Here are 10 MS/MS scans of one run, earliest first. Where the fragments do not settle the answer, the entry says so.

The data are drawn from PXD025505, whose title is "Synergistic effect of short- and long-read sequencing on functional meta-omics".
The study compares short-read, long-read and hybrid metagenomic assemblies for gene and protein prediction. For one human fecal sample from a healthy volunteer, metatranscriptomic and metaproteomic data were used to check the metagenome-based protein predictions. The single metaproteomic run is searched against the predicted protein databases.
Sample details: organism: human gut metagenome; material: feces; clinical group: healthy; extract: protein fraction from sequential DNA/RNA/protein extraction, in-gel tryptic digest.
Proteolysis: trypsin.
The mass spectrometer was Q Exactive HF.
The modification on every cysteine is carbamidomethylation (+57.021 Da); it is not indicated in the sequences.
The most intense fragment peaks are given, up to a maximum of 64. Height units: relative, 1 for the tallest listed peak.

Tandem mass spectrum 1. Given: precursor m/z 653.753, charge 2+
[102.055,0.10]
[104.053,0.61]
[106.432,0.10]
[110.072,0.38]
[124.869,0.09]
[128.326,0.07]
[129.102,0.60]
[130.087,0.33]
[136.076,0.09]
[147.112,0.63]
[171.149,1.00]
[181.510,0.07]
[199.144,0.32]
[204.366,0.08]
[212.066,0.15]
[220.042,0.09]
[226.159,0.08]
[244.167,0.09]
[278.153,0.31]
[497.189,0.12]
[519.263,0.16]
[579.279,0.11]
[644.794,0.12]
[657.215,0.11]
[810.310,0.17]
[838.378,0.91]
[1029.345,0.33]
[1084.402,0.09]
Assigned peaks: 147.112 y1 +K; 278.153 y2 +M; 810.310 y6; 497.189 b5; 657.215 b6 +C; 1029.345 b9 +QDE; 129.102 y1-H2O; 130.087 y1-NH3; 102.055 imm E; 104.053 imm M; 110.072 imm H
Leading candidate: GGMNHCQDEMK [high]
Cleavages seen: 4 of 10

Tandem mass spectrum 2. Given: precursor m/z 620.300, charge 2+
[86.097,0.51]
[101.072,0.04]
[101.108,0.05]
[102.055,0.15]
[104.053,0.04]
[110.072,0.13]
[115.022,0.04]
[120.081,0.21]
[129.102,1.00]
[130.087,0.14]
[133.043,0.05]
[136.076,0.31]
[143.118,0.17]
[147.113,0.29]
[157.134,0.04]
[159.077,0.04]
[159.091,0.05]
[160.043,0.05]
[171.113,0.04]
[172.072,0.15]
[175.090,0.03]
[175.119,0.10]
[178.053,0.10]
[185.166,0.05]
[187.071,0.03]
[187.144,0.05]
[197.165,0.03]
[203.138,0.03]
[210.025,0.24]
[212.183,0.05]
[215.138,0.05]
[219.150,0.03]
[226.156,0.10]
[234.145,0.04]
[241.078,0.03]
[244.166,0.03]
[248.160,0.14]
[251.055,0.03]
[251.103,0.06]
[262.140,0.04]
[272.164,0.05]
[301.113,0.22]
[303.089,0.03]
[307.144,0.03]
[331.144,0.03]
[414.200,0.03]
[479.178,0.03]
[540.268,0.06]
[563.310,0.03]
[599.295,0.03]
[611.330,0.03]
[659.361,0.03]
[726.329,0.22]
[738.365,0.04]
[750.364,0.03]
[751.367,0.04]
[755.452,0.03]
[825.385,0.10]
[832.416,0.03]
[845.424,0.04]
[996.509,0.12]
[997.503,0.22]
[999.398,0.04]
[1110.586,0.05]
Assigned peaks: 147.113 y1 +K; 248.160 y2 +T; 540.268 y4 +YE; 726.329 y6 +GE; 825.385 y7 +V; 172.072 b2 +NG; 301.113 b3 +E; 414.200 b4 +L; 129.102 y1-H2O; 130.087 y1-NH3; 479.178 internal-GEYE; 86.097 imm L/I; 101.108 imm K; 102.055 imm E; 136.076 imm Y
Leading candidate: NGELVGEYETK at M+1 [very high]
Cleavages seen: 7 of 10

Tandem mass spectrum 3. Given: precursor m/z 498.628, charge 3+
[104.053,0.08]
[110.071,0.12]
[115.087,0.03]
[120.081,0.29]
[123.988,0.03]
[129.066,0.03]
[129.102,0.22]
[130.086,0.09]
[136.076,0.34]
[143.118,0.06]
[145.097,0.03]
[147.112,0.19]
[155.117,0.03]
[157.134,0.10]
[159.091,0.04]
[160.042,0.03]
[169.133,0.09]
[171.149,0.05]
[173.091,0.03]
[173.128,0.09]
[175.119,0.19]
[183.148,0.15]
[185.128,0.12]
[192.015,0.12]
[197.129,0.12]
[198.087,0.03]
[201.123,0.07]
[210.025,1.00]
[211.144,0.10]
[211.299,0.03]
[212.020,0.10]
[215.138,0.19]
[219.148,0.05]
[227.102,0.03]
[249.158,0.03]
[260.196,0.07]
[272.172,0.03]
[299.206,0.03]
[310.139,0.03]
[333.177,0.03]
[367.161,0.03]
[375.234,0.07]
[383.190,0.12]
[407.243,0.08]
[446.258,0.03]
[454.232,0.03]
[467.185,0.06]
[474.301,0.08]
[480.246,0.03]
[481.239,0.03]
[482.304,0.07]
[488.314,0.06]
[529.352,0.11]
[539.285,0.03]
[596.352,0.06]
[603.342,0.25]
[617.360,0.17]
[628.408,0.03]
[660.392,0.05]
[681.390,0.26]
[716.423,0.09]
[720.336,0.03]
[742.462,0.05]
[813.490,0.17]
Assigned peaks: 175.119 y1 +R; 375.234 y3 +TV; 474.301 y4 +V; 603.342 y5 +E; 716.423 y6 +I; 813.490 y7 +P; 407.243 y7^2; 299.206 b3 +KVA; 681.390 b7; 446.258 b9^2 +PI; 211.144 b2-NH3; 383.190 internal-PLGD; 480.246 internal-PLGDP
Leading candidate: KVAPLGDPIEVTVR [low]; KVAPLGDPVEITVR [very low]
The evidence is split between these peptides.

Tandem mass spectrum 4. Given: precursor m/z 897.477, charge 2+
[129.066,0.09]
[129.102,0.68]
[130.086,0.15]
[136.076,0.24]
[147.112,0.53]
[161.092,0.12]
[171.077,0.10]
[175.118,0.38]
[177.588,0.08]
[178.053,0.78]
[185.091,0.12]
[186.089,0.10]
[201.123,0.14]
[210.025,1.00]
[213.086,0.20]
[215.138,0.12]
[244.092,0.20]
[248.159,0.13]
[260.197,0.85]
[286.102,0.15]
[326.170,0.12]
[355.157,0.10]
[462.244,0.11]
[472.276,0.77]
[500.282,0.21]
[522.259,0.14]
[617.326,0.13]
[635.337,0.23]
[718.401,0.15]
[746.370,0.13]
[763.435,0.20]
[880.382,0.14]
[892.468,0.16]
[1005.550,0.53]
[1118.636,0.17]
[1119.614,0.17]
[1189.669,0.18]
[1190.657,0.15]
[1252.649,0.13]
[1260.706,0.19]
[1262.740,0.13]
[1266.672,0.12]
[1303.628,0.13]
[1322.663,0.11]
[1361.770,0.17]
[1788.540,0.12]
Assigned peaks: 147.112 y1 +K; 260.197 y2 +L; 472.276 y4 +PD; 635.337 y5 +Y; 763.435 y6 +K; 892.468 y7 +E; 1005.550 y8 +L; 1118.636 y9 +L; 1189.669 y10 +A; 1260.706 y11 +A; 1361.770 y12 +T; 129.102 y1-H2O; 130.086 y1-NH3; 617.326 y5-H2O; 171.077 b2-H2O; 286.102 b3-H2O; 1303.628 b12-H2O; 161.092 a2; 185.091 internal-PD-CO; 213.086 internal-PD; 244.092 internal-DQ; 326.170 internal-PDL; 136.076 imm Y
Leading candidate: STDQTAALLEKYPDLK at M+1 [very high]
Cleavages seen: 11 of 15

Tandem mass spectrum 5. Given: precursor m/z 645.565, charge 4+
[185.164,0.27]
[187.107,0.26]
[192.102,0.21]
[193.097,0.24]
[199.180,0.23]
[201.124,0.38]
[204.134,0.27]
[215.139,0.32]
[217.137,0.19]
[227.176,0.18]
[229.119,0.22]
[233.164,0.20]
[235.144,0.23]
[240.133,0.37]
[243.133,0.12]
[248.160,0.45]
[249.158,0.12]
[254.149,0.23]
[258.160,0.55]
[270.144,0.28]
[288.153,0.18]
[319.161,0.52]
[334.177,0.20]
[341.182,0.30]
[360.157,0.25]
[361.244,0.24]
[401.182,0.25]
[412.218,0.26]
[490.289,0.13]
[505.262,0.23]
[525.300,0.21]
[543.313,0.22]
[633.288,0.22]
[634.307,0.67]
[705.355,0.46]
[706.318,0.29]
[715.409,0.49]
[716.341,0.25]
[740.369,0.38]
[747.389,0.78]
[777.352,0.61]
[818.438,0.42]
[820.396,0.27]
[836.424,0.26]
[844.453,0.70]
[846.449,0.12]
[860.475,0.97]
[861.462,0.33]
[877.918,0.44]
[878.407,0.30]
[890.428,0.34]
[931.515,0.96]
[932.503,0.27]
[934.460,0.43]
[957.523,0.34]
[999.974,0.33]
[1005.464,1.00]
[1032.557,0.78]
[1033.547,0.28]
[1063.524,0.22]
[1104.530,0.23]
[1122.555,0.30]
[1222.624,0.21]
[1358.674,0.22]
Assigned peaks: 248.160 y2 +TK; 361.244 y3 +I; 490.289 y4 +E; 846.449 y7 +ENI; 1122.555 y9 +FE; 1358.674 y11 +HV; 820.396 y14^2 +GSH; 877.918 y15^2 +D; 934.460 y16^2 +I; 999.974 y17^2 +M; 777.352 b21^3; 1104.530 y9-H2O
Leading candidate: AGYTSVMIDGSHHVFEENIEITK at M+2 [high]
Cleavages seen: 10 of 22

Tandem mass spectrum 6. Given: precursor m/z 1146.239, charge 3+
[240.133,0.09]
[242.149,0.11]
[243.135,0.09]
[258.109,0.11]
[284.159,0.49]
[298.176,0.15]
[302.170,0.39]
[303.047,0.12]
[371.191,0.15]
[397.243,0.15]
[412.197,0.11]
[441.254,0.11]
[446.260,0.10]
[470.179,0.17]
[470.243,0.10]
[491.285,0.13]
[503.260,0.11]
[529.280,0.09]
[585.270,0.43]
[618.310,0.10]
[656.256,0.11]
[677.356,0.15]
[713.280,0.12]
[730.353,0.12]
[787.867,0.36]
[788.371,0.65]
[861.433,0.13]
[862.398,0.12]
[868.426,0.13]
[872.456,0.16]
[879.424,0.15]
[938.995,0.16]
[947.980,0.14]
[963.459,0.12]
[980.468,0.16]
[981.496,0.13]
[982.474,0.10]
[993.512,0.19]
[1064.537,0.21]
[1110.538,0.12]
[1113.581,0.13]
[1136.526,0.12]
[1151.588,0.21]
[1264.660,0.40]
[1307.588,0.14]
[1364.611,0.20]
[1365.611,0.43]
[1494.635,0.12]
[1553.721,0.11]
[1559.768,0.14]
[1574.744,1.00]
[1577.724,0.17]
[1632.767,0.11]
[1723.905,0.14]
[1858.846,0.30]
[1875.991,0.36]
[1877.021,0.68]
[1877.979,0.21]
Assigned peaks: 503.260 y4; 980.468 y8; 1307.588 y11 +PDD; 1364.611 y12 +G; 1574.744 y14 +PI; 787.867 y14^2; 242.149 b2 +IQ; 371.191 b3 +E; 879.424 b7; 963.459 y8-NH3; 730.353 y13-H2O^2; 861.433 b7-H2O; 862.398 b7-NH3; 1559.768 b13-NH3; 284.159 internal-PSV; 397.243 internal-SVPI; 470.243 internal-IPQM; 585.270 internal-PQMID; 788.371 y14^2 M+1; 1365.611 y12 M+1
Leading candidate: IQEIMYTIPQMIDPSVPIGPDDTYNVEAQR at M+3 [moderate]; IQEIMYTIPQ[Deamidated]MIDPSVPIGPDDTYNVEAQR at M+2 [very low]
The extra dalton could be deamidation or an isotope peak.

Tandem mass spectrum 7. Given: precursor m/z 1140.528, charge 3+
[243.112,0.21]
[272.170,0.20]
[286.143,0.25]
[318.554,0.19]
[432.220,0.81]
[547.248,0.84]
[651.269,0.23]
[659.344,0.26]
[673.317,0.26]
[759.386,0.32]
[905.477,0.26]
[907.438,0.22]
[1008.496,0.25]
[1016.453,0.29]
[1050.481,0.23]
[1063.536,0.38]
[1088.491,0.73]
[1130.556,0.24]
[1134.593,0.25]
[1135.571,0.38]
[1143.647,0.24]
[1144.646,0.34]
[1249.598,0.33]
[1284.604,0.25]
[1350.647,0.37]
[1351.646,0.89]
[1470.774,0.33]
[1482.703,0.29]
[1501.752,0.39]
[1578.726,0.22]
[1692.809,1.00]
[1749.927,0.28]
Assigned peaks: 432.220 y4; 547.248 y5 +N[Deamidated]; 759.386 y7 +VI; 1135.571 y11; 1351.646 y13 +TD; 1482.703 y14 +M; 1692.809 y16 +PL; 1016.453 b9; 1578.726 y15-NH3
Leading candidate: ETGEVKDQEIFMGDFPLMTDAGTFVIN[Deamidated]GAER at M+1 [low]; ETGEVKDQEIFMGDFPLMTDAGTFVINGAER at M+2 [very low]
The extra dalton could be deamidation or an isotope peak.

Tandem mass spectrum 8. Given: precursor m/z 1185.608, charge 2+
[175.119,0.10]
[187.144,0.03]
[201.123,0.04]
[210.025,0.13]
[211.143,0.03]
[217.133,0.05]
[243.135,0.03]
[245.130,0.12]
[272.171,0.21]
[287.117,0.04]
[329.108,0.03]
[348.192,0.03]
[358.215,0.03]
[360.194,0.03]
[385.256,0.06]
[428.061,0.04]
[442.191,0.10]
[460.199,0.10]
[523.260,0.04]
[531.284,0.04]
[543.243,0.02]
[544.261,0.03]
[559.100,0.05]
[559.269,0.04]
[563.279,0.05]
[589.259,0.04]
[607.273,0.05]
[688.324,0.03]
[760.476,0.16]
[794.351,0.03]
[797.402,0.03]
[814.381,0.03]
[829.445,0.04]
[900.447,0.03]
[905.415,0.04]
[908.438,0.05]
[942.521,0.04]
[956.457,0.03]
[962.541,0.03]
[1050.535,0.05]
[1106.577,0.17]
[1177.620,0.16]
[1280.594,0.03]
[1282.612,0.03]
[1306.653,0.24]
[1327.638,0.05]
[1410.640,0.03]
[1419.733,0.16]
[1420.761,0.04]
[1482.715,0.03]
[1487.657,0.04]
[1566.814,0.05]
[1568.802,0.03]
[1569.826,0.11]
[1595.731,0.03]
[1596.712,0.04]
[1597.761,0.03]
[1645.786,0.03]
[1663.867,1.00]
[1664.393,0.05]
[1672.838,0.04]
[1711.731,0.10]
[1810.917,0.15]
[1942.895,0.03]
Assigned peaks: 175.119 y1 +R; 272.171 y2 +P; 385.256 y3 +I; 760.476 y6 +LYV; 962.541 y8 +SD; 1106.577 y10 +GS; 1177.620 y11 +A; 1306.653 y12 +E; 1419.733 y13 +I; 1566.814 y14 +F; 1663.867 y15 +P; 1810.917 y16 +F; 559.269 b6; 688.324 b7-H2O; 201.123 internal-SL; 211.143 internal-IP; 217.133 internal-FP-CO; 243.135 internal-IE; 245.130 internal-FP; 348.192 internal-SLF; 358.215 internal-LFP
Leading candidate: VDGSSLFPFIEAGSSDLYVIPR at M+1 [very high]
Cleavages seen: 12 of 21

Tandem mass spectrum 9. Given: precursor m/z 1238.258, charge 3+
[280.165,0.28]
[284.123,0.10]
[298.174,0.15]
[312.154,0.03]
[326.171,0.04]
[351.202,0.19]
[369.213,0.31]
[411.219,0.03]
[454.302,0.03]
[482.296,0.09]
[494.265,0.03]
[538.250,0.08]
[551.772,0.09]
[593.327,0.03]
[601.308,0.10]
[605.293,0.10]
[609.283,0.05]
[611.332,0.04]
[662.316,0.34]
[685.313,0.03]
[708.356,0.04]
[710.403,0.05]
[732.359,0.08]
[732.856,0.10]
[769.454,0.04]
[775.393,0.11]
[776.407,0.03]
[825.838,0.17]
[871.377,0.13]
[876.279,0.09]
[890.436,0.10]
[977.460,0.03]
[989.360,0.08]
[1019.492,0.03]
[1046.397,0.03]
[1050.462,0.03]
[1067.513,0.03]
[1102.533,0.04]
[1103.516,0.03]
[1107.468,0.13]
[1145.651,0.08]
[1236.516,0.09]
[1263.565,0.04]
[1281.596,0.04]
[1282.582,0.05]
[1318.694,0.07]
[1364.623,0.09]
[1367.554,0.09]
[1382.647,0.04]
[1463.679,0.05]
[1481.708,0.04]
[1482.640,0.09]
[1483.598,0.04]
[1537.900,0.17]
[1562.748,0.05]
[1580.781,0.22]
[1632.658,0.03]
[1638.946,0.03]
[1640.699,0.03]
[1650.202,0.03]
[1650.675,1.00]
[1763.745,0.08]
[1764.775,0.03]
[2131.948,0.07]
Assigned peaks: 605.293 y5; 662.316 y6 +G; 775.393 y7 +I; 890.436 y8 +D; 1050.462 y9 +C; 1107.468 y10 +G; 1236.516 y11 +E; 1367.554 y12 +M; 1650.675 y15 +PAD; 825.838 y15^2; 1763.745 y16 +I; 2131.948 y20; 685.313 b6; 871.377 b8 +DA; 1067.513 b10 +PV; 1281.596 b12 +DV; 1382.647 b13 +T; 1481.708 b14 +V; 1580.781 b15 +V; 1632.658 y15-H2O; 1263.565 b12-H2O; 1364.623 b13-H2O; 1463.679 b14-H2O; 1562.748 b15-H2O; 280.165 internal-PVT-H2O; 284.123 internal-DAP; 298.174 internal-PVT; 312.154 internal-PVD; 326.171 internal-DPI; 369.213 internal-PVTA; 411.219 internal-PVDV; 482.296 internal-PVTAI; 538.250 internal-PDPID; 593.327 internal-PIDAPV; 609.283 internal-PDPIDA; 611.332 internal-PVDVTV
Leading candidate: DFPDPIDAPVDVTVVPVTAIPADMEGCDIGPETMK at M+1 [very high]
Cleavages seen: 17 of 34

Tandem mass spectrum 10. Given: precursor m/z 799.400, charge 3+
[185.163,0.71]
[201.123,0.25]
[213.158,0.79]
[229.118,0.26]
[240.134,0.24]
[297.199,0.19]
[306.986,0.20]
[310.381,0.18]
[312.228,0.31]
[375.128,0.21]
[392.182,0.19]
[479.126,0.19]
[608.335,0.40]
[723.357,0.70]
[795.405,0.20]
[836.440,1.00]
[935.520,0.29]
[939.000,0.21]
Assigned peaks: 608.335 y5; 723.357 y6 +D; 836.440 y7 +I; 935.520 y8 +V; 213.158 b2 +VI; 312.228 b3 +V; 201.123 y2-NH3; 185.163 a2; 229.118 internal-EV; 375.128 internal-CDV; 392.182 internal-IDY
Leading candidate: VIVAMGSICDVADEVIDYLNAK at M+1 [high]
Cleavages seen: 6 of 21